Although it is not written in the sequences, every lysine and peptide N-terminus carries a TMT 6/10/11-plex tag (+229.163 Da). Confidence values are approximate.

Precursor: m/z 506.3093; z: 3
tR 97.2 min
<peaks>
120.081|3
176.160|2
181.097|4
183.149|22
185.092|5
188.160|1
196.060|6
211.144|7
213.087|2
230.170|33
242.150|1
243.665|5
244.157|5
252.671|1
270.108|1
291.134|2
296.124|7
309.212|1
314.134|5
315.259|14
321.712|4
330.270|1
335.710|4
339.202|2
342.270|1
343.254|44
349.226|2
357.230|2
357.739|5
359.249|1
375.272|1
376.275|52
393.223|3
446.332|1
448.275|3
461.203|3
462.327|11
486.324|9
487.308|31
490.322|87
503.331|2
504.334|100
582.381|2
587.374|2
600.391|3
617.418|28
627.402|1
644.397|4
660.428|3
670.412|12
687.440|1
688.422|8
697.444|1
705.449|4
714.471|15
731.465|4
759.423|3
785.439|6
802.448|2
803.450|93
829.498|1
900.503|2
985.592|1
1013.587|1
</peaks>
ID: LFPTDPLQK
Assignment confidence: 99%
Modified residues: only the fixed ones | Chemical formula: C66[13C]8H119N13[15N]2O18 | Calculated mass: 1515.9067 Da | Explained intensity: 91% | Precursor neutral mass: 1515.906 Da
Fragment assignments: 120.081 is F immonium, 183.149 is int. PL-CO, 185.092 is int. DP-CO, 211.144 is int. PL, 213.087 is int. DP, 230.170 is intact tag, 242.150 is int. LQ, 244.157 is y2-NH3++, 252.671 is y2++, 296.124 is int. PTD-H2O, 309.212 is y3++, 314.134 is int. PTD, 315.259 is a1, 339.202 is int. PLQ, 343.254 is b1, 349.226 is y4-NH3++, 357.739 is y4++, 359.249 is y1-NH3, 376.275 is y1, 461.203 is int. FPTD, 462.327 is a2, 486.324 is y2-H2O, 487.308 is y2-NH3, 490.322 is b2, 504.334 is y2, 587.374 is b3, 600.391 is y3-NH3, 617.418 is y3, 660.428 is a4, 670.412 is b4-H2O, 688.422 is b4, 697.444 is y4-NH3, 714.471 is y4, 785.439 is b5-H2O, 803.450 is b5, 829.498 is y5, 900.503 is b6, 985.592 is a7, 1013.587 is b7

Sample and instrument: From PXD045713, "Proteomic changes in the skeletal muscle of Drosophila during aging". Source organism: Drosophila melanogaster. Sample conditions: run type: fraction series; strain: w1118; material: thorax (skeletal muscle), male; mixed conditions: age 1 week and 8 weeks; fraction: 8. The proteins had been digested by trypsin. Setup: Orbitrap Fusion, HCD.